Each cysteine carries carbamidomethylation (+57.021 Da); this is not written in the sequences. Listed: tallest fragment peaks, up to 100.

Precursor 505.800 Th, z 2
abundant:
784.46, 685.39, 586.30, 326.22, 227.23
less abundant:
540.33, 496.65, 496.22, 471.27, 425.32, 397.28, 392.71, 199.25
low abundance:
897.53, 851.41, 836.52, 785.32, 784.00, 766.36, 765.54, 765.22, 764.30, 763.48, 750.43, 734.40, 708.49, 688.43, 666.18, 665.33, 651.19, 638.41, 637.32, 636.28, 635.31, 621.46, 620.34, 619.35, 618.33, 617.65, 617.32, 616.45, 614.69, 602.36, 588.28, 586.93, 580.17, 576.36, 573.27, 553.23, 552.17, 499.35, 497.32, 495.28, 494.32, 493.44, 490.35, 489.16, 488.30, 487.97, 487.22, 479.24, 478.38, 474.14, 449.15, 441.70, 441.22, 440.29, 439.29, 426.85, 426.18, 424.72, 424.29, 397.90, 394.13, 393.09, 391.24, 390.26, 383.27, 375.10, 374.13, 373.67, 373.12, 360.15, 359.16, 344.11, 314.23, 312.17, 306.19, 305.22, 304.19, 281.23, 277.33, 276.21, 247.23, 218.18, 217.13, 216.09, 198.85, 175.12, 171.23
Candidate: LLVVDPAQR
Chance of being right: 99%
Theoretical neutral mass: 1009.5920 Da
Intensity explained: 73%
Source protein: Protein kinase domain-containing protein (AB1Y20_022884, A0AB34JE27)
Protein positions: 276-284
Observed mass: 1009.585 Da
Annotation:
ion	m/z
y1	175.12
y4	471.27
y5	586.30
y6	685.39
y7	784.46
y7++	392.71
b2	227.23
b3	326.22
b4	425.32
b5	540.33
b6	637.32
b8	836.52
b6-H2O	619.35
a2	199.25
a4	397.28
p-H2O++	496.65
b4 isotope	426.18
b6 isotope	638.41
y7 isotope	785.32

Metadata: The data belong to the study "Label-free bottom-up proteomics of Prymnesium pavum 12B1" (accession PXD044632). Sample from Prymnesium parvum. Enzyme: trypsin. Run on Orbitrap Fusion, fragmented with CID. Low-resolution MS/MS; allow 0.5 m/z on fragment masses.